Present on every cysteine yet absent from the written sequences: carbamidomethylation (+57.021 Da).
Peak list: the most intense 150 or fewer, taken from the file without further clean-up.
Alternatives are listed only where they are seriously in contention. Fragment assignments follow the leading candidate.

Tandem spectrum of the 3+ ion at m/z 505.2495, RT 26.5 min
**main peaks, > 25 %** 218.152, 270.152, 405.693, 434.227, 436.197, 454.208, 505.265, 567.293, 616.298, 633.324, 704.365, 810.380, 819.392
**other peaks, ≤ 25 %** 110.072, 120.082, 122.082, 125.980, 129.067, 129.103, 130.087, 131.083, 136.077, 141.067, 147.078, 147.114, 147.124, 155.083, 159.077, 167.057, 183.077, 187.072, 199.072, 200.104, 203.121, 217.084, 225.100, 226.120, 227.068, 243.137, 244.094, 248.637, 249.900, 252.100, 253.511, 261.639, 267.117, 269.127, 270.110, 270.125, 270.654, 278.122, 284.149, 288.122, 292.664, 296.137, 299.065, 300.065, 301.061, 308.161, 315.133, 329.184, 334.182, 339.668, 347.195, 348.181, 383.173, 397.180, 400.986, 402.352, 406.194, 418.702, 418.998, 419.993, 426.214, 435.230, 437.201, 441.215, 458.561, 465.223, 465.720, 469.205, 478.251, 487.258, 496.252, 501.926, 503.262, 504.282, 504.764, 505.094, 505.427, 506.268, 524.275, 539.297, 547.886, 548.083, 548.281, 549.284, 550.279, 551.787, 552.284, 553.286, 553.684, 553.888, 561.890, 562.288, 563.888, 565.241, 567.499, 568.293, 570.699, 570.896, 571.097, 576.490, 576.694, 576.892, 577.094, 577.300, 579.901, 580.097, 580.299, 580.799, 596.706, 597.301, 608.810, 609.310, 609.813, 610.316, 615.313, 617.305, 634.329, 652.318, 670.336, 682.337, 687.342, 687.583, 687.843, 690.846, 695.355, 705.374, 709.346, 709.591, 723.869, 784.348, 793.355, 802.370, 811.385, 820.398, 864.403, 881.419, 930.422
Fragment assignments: 110.072: immonium H; 129.103: y1-18; 130.087: y1-17; 131.083: a2; 141.067: b2-18; 147.114: y1; 159.077: b2; 187.072: DA internal; 199.072: SE-18 internal; 200.104: AQ internal; 217.084: SE internal; 218.152: y2; 225.100: SH internal; 244.094: QD internal; 270.110: ASE-18 internal; 284.149: b6^2; 288.122: ASE internal; 296.137: b3; 308.161: y6-18^2; 315.133: QDA internal; 329.184: y3-18; 339.668: b7-17^2; 347.195: y3; 348.181: b7^2; 383.173: b4; 397.180: b8-17^2; 405.693: b8^2; 406.194: b8^2 iso1; 426.214: a5; 434.227: y4; 435.230: y4 iso1; 436.197: b5-18; 437.201: b5-18 iso1; 441.215: b9^2; 454.208: b5; 465.223: y9-18^2; 487.258: y5-18; 539.297: a6; 549.284: b6-18; 567.293: b6; 568.293: b6 iso1; 615.313: y6-18; 616.298: y6-17; 617.305: y6-17 iso1; 633.324: y6; 634.329: y6 iso1; 687.342: y7-17; 695.355: b7; 704.365: y7; 705.374: y7 iso1; 793.355: b8-17; 802.370: y8-17; 810.380: b8; 811.385: b8 iso1; 819.392: y8; 820.398: y8 iso1; 881.419: b9; 930.422: y9-17
Ranking:
- ASHSALQDAQASEAK (confidence 99%)
Molecular formula: C61H100N20O25
Theoretical neutral mass: 1512.7168 Da
Error: +6.5 ppm
Intensity explained: 59%
Protein match: DNA excision repair protein ERCC-6-like (ERCC6L, Q2NKX8)
Location: 923-937
Species: Homo sapiens
Precursor neutral mass: 1512.727 Da

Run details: Material from Homo sapiens was analysed. Fragmented by HCD.